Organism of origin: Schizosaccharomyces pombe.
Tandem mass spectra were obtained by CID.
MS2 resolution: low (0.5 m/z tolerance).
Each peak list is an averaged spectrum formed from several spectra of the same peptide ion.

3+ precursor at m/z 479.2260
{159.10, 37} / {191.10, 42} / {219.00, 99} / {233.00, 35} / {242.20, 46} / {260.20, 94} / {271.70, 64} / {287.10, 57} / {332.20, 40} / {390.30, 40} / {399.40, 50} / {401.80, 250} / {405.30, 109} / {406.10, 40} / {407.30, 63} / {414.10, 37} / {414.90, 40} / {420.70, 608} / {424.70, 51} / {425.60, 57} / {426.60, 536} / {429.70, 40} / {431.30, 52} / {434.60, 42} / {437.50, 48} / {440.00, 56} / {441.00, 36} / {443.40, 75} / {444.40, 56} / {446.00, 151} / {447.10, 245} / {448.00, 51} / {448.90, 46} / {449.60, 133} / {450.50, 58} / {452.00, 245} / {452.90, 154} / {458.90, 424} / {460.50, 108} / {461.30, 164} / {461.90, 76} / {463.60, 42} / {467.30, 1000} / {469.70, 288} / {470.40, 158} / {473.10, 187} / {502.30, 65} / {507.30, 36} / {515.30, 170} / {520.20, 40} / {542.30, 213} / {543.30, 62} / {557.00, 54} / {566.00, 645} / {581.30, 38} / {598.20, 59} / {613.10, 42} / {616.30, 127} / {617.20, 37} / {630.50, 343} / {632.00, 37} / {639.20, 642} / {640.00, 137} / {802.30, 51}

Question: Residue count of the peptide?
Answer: 12 residues in total.

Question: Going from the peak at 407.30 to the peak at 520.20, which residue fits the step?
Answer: The observed gap, 112.90, agrees with the residue mass of leucine or isoleucine (L/I), 113.08.

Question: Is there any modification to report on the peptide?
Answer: Yes. Modification(s): oxidation on M3.

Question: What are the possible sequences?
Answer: GTM[+15.9949]TLNPYHTER
P(correct): 99%

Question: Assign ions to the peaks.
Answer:
159.10 → b2
401.80 → y6 2+
405.30 → y3
406.10 → y3 13C
407.30 → b4
426.60 → y10 3+
458.90 → y7 2+
460.50 → y11 3+
515.30 → y8 2+
520.20 → b5
542.30 → y4
543.30 → y4 13C
566.00 → y9 2+
616.30 → b6-H2O
617.20 → b6-H2O 13C
639.20 → y10 2+
802.30 → y6